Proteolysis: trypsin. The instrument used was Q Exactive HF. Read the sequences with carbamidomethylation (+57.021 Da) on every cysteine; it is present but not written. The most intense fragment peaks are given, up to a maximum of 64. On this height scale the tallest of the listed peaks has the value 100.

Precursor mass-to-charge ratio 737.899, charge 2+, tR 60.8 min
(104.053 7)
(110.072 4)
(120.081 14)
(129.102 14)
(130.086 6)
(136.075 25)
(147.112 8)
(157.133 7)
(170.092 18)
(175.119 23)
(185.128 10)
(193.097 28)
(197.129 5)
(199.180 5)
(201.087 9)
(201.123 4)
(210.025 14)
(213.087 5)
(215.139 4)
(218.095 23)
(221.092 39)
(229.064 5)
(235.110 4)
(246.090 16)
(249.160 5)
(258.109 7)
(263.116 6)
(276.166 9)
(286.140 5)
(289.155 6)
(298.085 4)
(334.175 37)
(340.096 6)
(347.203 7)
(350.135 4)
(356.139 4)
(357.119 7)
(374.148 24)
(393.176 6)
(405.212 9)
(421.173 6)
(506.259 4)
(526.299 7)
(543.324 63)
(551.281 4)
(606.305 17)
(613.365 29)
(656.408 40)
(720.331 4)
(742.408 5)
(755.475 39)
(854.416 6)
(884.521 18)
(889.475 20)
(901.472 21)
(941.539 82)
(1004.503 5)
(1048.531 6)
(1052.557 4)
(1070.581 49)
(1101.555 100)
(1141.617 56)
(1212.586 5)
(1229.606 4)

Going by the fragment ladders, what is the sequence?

Neutral mass 1473.783 Da (precursor m/z 737.899, 2+).

Reading from the C-terminal end, the y series starts at water plus a proton (19.018):
y1 175.119: +156.101 = R
y2 276.166: +101.047 = T
y3 347.203: +71.037 = A
y5 543.324: +196.121 = a gap (could be P + V, in either order)
y6 656.408: +113.084 = L/I
y7 755.475: +99.067 = V
y8 884.521: +129.046 = E
y9 941.539: +57.018 = G
y10 1070.581: +129.042 = E
y11 1141.617: +71.036 = A
Intact peptide (MH+) less the final y ion: 333.17 = unidentified residues

b series, N-terminal residue first, counted from a proton (1.007):
b2 221.092: +220.085 = a gap (could be G + Y, in either order)
b3 334.175: +113.083 = L/I
b4 405.212: +71.037 = A

Combined: [220.085]LAEGEVL[196.121]ATR. These steps give only the mass of each gap. Leu and Ile weigh the same, so both are written L.

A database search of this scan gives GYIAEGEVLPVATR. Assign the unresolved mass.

220.085 = GY (calculated 220.085)
196.121 = PV (calculated 196.121)
Total: 1473.783 Da calculated, 1473.783 Da from the precursor.

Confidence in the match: almost certain, 99%
Peak annotations:
* 941.54 = y9
* 543.32 = y5
* 1141.62 = y11
* 1070.58 = y10
* 656.41 = y6
* 221.09 = b2
* 755.48 = y7
* 334.18 = b3
* 193.10 = a2
* 136.08 = immonium Y
* 175.12 = y1
* 884.52 = y8
* 185.13 = int(IA)
* 276.17 = y2
* 201.09 = int(AE)
* 405.21 = b4
* 157.13 = int(IA-28)
* 347.20 = y3
* 258.11 = int(AEG)
* 526.30 = y5-17
* 197.13 = int(PV)
* 286.14 = int(GEV)
Apparently also in the isolation window: NMQPDFEPVIER (2+, m/z 737.85): b2 246.09, b3 374.15, y5 613.37, y6 742.41, y7 889.48, y8 1004.50, y9 1101.56, y10 1229.61